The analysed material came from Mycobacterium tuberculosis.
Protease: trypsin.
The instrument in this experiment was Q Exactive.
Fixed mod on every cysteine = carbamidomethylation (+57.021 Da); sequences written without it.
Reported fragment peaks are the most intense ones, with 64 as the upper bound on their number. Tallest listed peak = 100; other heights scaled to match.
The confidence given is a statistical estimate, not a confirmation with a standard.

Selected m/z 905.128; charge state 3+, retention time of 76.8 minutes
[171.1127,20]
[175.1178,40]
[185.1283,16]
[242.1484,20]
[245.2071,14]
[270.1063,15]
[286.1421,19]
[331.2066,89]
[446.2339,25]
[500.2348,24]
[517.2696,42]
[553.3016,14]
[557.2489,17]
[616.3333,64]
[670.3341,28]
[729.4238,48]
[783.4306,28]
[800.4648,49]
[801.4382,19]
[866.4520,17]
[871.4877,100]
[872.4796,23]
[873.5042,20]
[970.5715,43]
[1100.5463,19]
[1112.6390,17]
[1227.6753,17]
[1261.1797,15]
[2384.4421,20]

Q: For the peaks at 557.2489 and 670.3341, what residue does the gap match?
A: The gap equals 113.0852 and corresponds to leucine or isoleucine (L/I), which has a residue mass of 113.0841.

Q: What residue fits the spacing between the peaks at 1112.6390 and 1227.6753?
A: The gap equals 115.0363 and corresponds to aspartate (D), which has a residue mass of 115.0269.

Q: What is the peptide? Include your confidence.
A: EAADIGLITMAADDVDAAVAALVADVGR (very strong, 99%)

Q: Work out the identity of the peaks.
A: y1 at 175.12, y3 at 331.21, y4 at 446.23, y5 at 517.27, y6 at 616.33, y7 at 729.42, y8 at 800.46, y9 at 871.49, y10 at 970.57, y12 at 1112.64, y13 at 1227.68, b5 at 500.23, b6 at 557.25, b7 at 670.33, b8 at 783.43, b9-H2O at 866.45, int(IG) at 171.11, int(AL) at 185.13, int(AAV) at 242.15

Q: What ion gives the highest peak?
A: m/z 871.4877 is assigned as y9, that is, the last 9 residues (AALVADVGR), charge 1+.

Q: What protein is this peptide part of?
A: Enoyl-CoA hydratase (echA, A0A045KCB6), residues 176 to 203; number of other genes with the same peptide: 2.